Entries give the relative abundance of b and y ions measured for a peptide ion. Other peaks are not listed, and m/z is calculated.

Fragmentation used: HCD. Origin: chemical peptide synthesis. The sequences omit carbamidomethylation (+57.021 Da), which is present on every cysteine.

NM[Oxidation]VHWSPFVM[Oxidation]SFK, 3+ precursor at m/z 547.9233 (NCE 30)
147.113 / 29.0 y1
262.086 / 29.0 b2
294.181 / 6.0 y2
342.650 / 5.0 b5++
361.154 / 4.0 b3
381.213 / 21.0 y3
386.166 / 14.0 b6++
434.692 / 5.0 b7++
436.223 / 100.0 y7++
498.213 / 25.0 b4
528.249 / 51.0 y4
627.317 / 89.0 y5
641.308 / 13.0 y10++
684.292 / 5.0 b5
690.842 / 4.0 y11++
764.360 / 15.0 y12++
771.324 / 38.0 b6
774.385 / 46.0 y6
871.438 / 68.0 y7
958.470 / 17.0 y8
1015.445 / 11.0 b8
1144.550 / 13.0 y9

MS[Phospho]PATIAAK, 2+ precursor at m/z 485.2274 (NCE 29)
147.113 / 31.0 y1
218.150 / 15.0 y2
289.187 / 25.0 y3
299.046 / 44.0 b2
336.208 / 40.0 y7++
402.271 / 16.0 y4
503.319 / 44.0 y5
574.356 / 76.0 y6
671.409 / 100.0 y7
838.407 / 8.0 y8

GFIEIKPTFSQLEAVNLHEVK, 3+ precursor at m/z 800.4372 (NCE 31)
147.113 / 26.3 y1
205.097 / 62.1 b2
246.181 / 26.3 y2
318.181 / 68.4 b3
370.208 / 6.3 y6++
375.224 / 18.9 y3
419.743 / 8.4 y7++
447.224 / 88.4 b4
455.261 / 11.6 y8++
512.283 / 60.0 y4
519.783 / 6.3 y9++
560.308 / 38.9 b5
560.805 / 6.3 b10++
576.325 / 11.6 y10++
624.835 / 6.3 b11++
625.367 / 29.5 y5
640.354 / 3.2 y11++
681.377 / 8.4 b12++
683.870 / 4.2 y12++
688.403 / 7.4 b6
739.410 / 69.5 y6
757.404 / 5.3 y13++
781.417 / 5.3 b14++
838.478 / 62.1 y7
856.454 / 38.9 y15++
886.503 / 7.4 b8
909.515 / 93.7 y8
920.502 / 35.8 y16++
977.044 / 9.5 y17++
1033.572 / 24.2 b9
1038.558 / 100.0 y9
1041.565 / 16.8 y18++
1077.565 / 5.3 b19++
1098.107 / 10.5 y19++
1120.604 / 13.7 b10
1151.642 / 50.5 y10
1248.662 / 32.6 b11
1279.700 / 5.3 y11
1361.746 / 3.2 b12
1366.733 / 9.5 y12
1513.801 / 3.2 y13
1711.901 / 11.6 y15

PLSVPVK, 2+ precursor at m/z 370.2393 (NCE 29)
147.113 / 32.0 y1
211.144 / 13.0 b2
246.181 / 7.0 y2
298.176 / 16.0 b3
343.234 / 100.0 y3
397.245 / 28.0 b4
442.302 / 6.0 y4
494.297 / 7.0 b5
529.334 / 23.0 y5
642.419 / 29.0 y6

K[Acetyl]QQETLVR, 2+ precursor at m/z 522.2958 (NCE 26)
175.119 / 15.0 y1
274.187 / 7.0 y2
299.171 / 46.0 b2
387.271 / 7.0 y3
427.230 / 8.0 b3
437.243 / 2.0 y7++
488.319 / 12.0 y4
556.273 / 2.0 b4
617.362 / 21.0 y5
745.420 / 100.0 y6
770.404 / 2.0 b6
869.473 / 2.0 b7
873.479 / 26.0 y7

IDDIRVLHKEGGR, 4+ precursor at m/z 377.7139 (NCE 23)
229.118 / 1.0 b2
273.653 / 4.0 y5++
289.162 / 2.0 y3
342.183 / 1.0 y6++
344.145 / 2.0 b3
388.904 / 27.0 y10+++
418.204 / 5.0 y4
427.246 / 13.0 y11+++
465.588 / 100.0 y12+++
546.299 / 2.0 y5

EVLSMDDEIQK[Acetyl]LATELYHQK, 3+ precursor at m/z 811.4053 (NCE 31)
138.089 / 2.0 y2++
147.113 / 10.0 y1
229.118 / 100.0 b2
275.171 / 21.0 y2
342.202 / 12.0 b3
412.230 / 56.0 y3
429.234 / 3.0 b4
495.256 / 3.0 y8++
575.294 / 36.0 y4
636.851 / 3.0 y10++
688.378 / 25.0 y5
700.880 / 8.0 y11++
757.422 / 7.0 y12++
817.420 / 26.0 y6
821.944 / 6.0 y13++
879.457 / 2.0 y14++
918.468 / 54.0 y7
936.971 / 12.0 y15++
989.505 / 86.0 y8
1002.491 / 8.0 y16++
1046.007 / 11.0 y17++
1102.589 / 71.0 y9
1272.695 / 35.0 y10
1400.753 / 18.0 y11
1513.837 / 6.0 y12